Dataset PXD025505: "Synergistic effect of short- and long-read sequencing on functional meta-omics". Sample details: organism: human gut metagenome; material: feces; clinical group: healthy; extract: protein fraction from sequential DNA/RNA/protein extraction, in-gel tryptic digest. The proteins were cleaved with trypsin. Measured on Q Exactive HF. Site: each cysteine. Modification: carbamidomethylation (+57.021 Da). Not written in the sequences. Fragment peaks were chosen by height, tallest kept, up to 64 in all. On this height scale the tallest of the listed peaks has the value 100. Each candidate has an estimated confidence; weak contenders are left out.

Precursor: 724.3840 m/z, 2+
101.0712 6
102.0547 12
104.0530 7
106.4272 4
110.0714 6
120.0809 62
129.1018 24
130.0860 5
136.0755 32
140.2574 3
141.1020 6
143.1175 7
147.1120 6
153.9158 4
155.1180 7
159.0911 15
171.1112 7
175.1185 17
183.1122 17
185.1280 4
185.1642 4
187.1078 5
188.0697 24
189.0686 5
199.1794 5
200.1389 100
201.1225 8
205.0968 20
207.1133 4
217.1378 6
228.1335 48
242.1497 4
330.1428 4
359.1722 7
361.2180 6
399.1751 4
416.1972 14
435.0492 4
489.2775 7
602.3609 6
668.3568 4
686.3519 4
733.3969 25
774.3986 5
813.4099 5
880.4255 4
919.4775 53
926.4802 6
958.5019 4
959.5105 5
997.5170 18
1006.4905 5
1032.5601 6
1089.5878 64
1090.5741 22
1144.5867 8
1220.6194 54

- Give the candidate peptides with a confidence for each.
    NIMGLWMIQSVR: very strong, 99%

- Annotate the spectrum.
  175.1185 y1, 361.2180 y3, 489.2775 y4, 602.3609 y5, 733.3969 y6, 919.4775 y7, 1032.5601 y8, 1089.5878 y9, 1220.6194 y10, 228.1335 b2, 359.1722 b3, 416.1972 b4, 399.1751 b4-NH3, 200.1389 a2, 143.1175 int(GL-CO), 171.1112 int(GL), 187.1078 int(SV), 189.0686 int(MG), 242.1497 int(IQ), 101.0712 immonium Q, 104.0530 immonium M, 159.0911 immonium W